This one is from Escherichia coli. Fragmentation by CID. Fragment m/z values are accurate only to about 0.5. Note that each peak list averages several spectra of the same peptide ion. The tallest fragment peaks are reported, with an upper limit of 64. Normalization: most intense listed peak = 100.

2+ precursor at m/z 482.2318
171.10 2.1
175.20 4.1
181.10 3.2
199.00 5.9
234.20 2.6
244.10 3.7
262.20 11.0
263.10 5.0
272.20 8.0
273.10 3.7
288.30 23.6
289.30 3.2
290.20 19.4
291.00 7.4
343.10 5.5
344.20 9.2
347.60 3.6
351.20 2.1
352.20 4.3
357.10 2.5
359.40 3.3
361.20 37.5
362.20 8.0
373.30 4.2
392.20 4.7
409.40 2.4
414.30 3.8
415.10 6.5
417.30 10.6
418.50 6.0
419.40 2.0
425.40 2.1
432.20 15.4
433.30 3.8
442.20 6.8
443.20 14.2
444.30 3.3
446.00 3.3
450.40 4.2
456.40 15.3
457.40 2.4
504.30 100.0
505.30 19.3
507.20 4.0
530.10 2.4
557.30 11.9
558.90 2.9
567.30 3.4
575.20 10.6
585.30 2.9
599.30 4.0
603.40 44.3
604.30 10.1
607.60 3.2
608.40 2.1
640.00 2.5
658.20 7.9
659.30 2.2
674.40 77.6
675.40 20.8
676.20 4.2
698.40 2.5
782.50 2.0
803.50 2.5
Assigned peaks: 175.20 y1; 262.20 a2; 272.20 b2-H2O; 288.30 y2; 290.20 b2; 343.10 b3-H2O; 361.20 b3; 362.20 b3 isotope; 417.30 y3; 432.20 a4; 442.20 b4-H2O; 504.30 y4; 505.30 y4 isotope; 603.40 y5; 604.30 y5 isotope; 658.20 b6-H2O; 659.30 b6-H2O isotope; 674.40 y6; 675.40 y6 isotope; 803.50 y7
Call: C[Carbamidomethyl]EAVSEIR, probability 99%
Calculated mass: 962.4491 Da; Matched intensity: 69%; From protein: Multifunctional Ser/Thr-tRNA deacylase ProXp-y (proXp-y, P64483)